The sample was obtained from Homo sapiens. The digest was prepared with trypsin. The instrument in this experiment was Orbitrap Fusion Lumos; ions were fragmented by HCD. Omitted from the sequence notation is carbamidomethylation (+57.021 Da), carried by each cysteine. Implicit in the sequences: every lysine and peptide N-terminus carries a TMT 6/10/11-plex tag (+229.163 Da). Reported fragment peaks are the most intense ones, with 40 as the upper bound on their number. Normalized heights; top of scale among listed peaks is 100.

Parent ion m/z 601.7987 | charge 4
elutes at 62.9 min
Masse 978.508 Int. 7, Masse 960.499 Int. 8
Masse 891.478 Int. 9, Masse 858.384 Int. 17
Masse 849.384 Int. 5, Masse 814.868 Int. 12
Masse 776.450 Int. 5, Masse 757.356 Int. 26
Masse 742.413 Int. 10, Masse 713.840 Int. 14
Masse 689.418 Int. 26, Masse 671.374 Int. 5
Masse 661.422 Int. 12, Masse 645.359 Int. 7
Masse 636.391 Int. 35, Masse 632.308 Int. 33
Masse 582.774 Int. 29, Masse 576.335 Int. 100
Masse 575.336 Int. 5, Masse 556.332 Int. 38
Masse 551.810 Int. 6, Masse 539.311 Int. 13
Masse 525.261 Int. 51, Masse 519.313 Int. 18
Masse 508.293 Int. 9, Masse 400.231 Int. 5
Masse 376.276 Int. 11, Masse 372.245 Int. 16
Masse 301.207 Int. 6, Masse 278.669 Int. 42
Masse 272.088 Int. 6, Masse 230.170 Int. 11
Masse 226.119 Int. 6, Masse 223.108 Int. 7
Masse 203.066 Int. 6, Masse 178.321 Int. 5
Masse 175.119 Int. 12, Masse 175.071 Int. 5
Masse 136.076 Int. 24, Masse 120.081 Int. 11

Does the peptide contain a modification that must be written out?
Negative.

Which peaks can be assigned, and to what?
b4 576.335
y9^2+ 525.261
y4^2+ 278.669
y4 556.332
y11^2+ 632.308
y10^2+ 582.774
b5 689.418
y13^2+ 757.356
imm(Y) 136.076
b3 519.313
y15^2+ 858.384
b2 372.245
y12^2+ 713.840
a5 661.422
y1 175.119
y14^2+ 814.868
imm(F) 120.081
intact tag 230.170
b7 891.478
b8-18 960.499
b8 978.508
internal-SD 203.066
internal-PQ 226.119
b1 301.207
y15-18^2+ 849.384
b6 776.450
internal-SS 175.071

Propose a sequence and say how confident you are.
AAFGISDSYVDGSSFDPQRR [very high, 99%]

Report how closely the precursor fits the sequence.
Theory gives m/z 601.7987; the error is then 0.0 ppm.